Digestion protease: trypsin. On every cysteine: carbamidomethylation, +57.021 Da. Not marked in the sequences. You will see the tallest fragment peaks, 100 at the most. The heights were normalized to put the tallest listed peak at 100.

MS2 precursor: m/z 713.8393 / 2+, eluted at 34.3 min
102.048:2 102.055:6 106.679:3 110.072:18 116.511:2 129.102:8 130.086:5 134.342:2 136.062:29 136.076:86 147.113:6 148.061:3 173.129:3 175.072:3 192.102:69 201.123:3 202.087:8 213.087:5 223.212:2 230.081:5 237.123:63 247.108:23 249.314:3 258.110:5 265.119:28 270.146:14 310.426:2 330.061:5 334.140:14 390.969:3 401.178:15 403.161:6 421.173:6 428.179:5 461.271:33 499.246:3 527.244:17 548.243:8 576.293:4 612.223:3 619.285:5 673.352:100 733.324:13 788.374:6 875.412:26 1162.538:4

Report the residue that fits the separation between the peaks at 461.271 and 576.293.
Difference 115.022, in line with aspartate (D) (residue mass 115.027).

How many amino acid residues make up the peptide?
The peptide is 13 residues long.

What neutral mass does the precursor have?
Mass (neutral) 1425.664 Da, computed as (m/z − 1.00728) × 2.

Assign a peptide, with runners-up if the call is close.
YTSSISDPDTNVK
Conf.: secure

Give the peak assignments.
129.102 [y1-H2O], 130.086 [y1-NH3], 136.076 [imm(Y)], 147.113 [y1], 173.129 [int(SI-CO)], 175.072 [int(SS)], 201.123 [int(SI)], 213.087 [int(DP)], 237.123 [a2], 247.108 [b2-H2O], 265.119 [b2], 334.140 [b3-H2O], 421.173 [b4-H2O], 428.179 [int(PDTN)], 461.271 [y4], 527.244 [int(PDTNV)], 576.293 [y5], 673.352 [y6], 788.374 [y7], 875.412 [y8], 1162.538 [y11]

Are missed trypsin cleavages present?
Zero.

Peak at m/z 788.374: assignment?
The identity of the m/z 788.374 peak is y7: the last 7 residues (DPDTNVK), charge 1+.